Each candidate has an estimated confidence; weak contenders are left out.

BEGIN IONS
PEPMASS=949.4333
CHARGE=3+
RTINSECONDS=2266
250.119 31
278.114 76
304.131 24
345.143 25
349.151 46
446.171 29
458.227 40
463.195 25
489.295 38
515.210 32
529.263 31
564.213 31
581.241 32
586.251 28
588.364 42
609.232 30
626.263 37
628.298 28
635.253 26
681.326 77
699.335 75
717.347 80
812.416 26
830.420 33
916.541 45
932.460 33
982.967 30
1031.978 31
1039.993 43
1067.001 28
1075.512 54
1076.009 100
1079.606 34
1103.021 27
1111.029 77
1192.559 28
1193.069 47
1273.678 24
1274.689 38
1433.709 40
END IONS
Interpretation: ANYNYAANTC(cam)NGVC(cam)GHYTQVVWRK - 0.99
Mods: carbamidomethylation on C10 and carbamidomethylation on C14
Calculated monoisotopic mass: 2845.2813 Da
Error: -1.1 ppm
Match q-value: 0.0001
Matched peaks:
* 250.119 = int NY-CO
* 278.114 = int NY
* 349.151 = b3
* 446.171 = b4-NH3
* 463.195 = b4
* 489.295 = y3
* 588.364 = y4
* 609.232 = b5-NH3
* 626.263 = b5
* 916.541 = y7
* 982.967 = y16²⁺
* 1039.993 = y17²⁺
* 1067.001 = y18-NH3²⁺
* 1075.512 = y18²⁺
* 1076.009 = y18²⁺ isotope
* 1079.606 = y8
* 1111.029 = y19²⁺
* 1192.559 = y20²⁺
* 1193.069 = y20²⁺ isotope
* 1273.678 = y10
* 1433.709 = y11

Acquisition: Experimental condition: organism: Arabidopsis thaliana; strain: Columbia; material: submerged culture medium; genotype: wild type; medium: B5 liquid medium with 1% sucrose; extract: Lys-C/trypsin digest. Digest: trypsin. Instrument: Q Exactive (fragmentation by HCD).